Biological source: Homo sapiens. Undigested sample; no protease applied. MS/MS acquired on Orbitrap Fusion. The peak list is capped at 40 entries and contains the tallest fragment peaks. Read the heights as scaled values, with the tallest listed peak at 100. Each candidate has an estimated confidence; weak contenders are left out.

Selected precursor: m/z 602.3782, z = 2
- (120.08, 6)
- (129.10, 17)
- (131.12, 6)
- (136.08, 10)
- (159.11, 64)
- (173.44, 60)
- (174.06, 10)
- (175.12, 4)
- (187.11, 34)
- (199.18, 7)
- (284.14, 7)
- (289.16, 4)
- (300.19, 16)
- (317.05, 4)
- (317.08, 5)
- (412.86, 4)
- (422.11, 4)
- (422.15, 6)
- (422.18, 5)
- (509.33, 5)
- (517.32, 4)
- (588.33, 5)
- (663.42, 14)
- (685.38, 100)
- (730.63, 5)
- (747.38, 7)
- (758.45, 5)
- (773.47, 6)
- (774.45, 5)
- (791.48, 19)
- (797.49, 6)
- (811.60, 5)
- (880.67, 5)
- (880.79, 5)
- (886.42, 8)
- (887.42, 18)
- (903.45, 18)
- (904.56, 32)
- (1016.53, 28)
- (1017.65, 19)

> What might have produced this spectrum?
SVLIQKQIFK
Match confidence: 0.99

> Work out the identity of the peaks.
663.42 = y5+ | 791.48 = y6+ | 904.56 = y7+ | 1017.65 = y8+ | 509.33 = y8++ | 187.11 = b2+ | 300.19 = b3+ | 797.49 = b7+ | 129.10 = y1-H2O+ | 517.32 = y4-H2O+ | 774.45 = y6-NH3+ | 159.11 = a2+ | 120.08 = F immonium

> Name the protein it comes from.
Importin-7 (IPO7, O95373), residues 196 to 205.

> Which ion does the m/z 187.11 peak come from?
That peak, m/z 187.11, is b2+: the first 2 residues (SV), charge 1+.

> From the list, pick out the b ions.
b2, b3 and b7.